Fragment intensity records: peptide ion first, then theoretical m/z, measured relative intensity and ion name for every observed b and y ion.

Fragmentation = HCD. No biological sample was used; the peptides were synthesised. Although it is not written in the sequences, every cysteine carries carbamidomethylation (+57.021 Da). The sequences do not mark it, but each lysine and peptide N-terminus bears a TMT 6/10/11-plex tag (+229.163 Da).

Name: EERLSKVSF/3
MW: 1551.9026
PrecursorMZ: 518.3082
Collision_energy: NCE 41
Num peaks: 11
166.086 75 y1
253.118 55 y2
322.682 79 b3^2+
359.213 79 b1
488.255 83 b2
533.335 45 y7^2+
597.856 100 y8^2+
709.445 30 y4
796.477 66 y5
844.473 83 b5
909.561 45 y6

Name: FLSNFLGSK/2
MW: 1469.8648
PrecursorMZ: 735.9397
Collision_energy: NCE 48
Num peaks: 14
376.276 20 y1
377.239 100 b1
463.308 14 y2
490.323 32 b2
520.329 30 y3
577.355 23 b3
633.413 11 y4
691.398 32 b4
780.482 4 y5
838.466 8 b5
894.525 2 y6
951.550 2 b6
981.557 2 y7
1008.572 1 b7

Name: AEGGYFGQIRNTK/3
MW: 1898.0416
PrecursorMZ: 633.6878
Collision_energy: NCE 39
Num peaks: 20
301.207 40 b1
376.276 48 y1
430.250 34 b2
477.323 32 y2
487.271 17 b3
523.319 3 y7^2+
544.293 83 b4
591.366 42 y3
596.854 6 y8^2+
654.849 4 b10^2+
707.356 100 b5
735.407 19 y11^2+
799.928 11 y12^2+
854.425 30 b6
911.446 34 b7
1039.505 26 b8
1045.632 8 y7
1152.589 7 b9
1192.700 4 y8
1469.806 6 y11